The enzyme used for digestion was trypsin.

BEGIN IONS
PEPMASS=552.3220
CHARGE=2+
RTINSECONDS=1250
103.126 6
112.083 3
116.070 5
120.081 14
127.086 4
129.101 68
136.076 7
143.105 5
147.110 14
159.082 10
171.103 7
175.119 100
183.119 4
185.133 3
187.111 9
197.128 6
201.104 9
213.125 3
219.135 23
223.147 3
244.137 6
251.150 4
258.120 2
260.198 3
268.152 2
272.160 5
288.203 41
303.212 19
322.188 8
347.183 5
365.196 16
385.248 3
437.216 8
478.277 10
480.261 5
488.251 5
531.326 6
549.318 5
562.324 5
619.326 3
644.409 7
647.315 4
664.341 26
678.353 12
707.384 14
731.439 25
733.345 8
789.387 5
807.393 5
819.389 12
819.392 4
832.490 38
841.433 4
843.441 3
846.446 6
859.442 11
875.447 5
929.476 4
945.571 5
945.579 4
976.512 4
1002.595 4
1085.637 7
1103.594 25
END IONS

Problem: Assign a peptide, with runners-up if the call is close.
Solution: TGLTSLIDKR
Probability: 99%
Close rivals: -

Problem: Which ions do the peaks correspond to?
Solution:
y1+: 175.119
b3+: 272.160
y2+: 303.212
y4+: 531.326
y5+: 644.409
y6+: 731.439
y7+: 832.490
y8+: 945.571
y9+: 1002.595